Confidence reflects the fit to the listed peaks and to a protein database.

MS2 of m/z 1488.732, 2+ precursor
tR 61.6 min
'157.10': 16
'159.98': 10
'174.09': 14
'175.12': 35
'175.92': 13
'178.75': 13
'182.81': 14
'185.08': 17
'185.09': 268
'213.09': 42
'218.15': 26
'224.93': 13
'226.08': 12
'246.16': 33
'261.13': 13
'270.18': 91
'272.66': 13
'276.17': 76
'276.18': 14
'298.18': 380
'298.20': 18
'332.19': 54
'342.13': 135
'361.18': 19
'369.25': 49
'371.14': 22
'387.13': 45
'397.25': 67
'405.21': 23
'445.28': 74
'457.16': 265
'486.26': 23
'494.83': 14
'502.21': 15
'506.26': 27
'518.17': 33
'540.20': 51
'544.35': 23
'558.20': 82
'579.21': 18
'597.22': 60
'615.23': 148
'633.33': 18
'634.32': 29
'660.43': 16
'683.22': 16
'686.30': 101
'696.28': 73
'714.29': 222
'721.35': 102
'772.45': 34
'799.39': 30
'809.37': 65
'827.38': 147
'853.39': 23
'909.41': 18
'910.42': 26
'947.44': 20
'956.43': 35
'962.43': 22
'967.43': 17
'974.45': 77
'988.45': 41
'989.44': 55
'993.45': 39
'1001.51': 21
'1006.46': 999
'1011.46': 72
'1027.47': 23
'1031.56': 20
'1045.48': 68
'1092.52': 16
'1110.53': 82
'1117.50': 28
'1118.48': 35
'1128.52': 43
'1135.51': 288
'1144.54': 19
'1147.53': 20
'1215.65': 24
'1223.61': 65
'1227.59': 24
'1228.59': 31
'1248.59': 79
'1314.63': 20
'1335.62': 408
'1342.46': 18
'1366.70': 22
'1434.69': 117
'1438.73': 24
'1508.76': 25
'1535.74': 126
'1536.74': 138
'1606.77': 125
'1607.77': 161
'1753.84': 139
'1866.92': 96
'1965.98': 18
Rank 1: [Delta:H(2)C(2)]-TGLVPDEDTGVLFATVSLEPGMSQTETR, 0.90
Bond coverage: 21 of 27
Neutral mass: 2975.449 Da
Peak assignments:
157.10 a2
175.12 y1
185.09 b2
213.09 PD internal
270.18 a3
276.17 y2
298.18 b3
342.13 PDE internal
369.25 a4
397.25 b4
405.21 y3
457.16 PDED internal
506.26 y4
558.20 PDEDT internal
615.23 PDEDTG internal
634.32 y5
721.35 y6
853.39 b8
909.41 y8
988.45 y9-H2O
989.44 y9-NH3
993.45 b10-H2O
1006.46 y9
1011.46 b10
1092.52 b11-H2O
1110.53 b11
1117.50 y10-H2O
1118.48 y10-NH3
1135.51 y10
1223.61 b12
1248.59 y11
1335.62 y12
1434.69 y13
1535.74 y14
1536.74 y14 isotope
1606.77 y15
1607.77 y15 isotope
1753.84 y16
1866.92 y17
1965.98 y18

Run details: Species sampled: Prevotella intermedia ATCC 25611 = DSM 20706. The sample: strain: ATCC 25611. Peptides were produced with trypsin as the protease. Spectra from Orbitrap Fusion Lumos.